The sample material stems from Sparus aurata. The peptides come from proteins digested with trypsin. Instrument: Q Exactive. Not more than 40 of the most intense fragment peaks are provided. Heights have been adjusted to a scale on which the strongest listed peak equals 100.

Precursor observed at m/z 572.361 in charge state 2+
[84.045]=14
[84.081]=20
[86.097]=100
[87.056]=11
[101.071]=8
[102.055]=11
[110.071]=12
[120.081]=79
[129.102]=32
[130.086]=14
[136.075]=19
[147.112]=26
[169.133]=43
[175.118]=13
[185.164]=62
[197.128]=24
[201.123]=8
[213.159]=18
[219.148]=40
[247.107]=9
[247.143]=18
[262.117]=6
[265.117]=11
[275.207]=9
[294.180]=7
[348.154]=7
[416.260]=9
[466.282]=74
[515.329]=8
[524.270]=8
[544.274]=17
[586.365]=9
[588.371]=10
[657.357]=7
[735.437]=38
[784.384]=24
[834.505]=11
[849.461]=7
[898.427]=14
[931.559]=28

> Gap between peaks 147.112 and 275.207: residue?
The gap equals 128.095 and corresponds to lysine (K), which has a residue mass of 128.095.

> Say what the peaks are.
imm. E-H2O 84.045, imm. K-NH3 84.081, imm. L/I 86.097, imm. E 102.055, imm. F 120.081, y1-H2O+ 129.102, y1-NH3+ 130.086, y1+ 147.112, int(PV-CO) 169.133, a2+ 185.164, int(PV) 197.128, b2+ 213.159, int(VF-CO) 219.148, int(VF) 247.143, y2+ 275.207, int(FEA) 348.154, y8++ 466.282, int(PVFEA) 544.274, y5+ 588.371, int(PVFEAI) 657.357, y6+ 735.437, y7+ 834.505, y8+ 931.559

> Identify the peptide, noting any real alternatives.
VLPVFEAIKK - 0.99

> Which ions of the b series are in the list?
b2.

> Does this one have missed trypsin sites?
After K9; 1 in total.

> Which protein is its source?
Desmoplakin b (LOC115591463, A0A671W225), residues 2566 to 2575.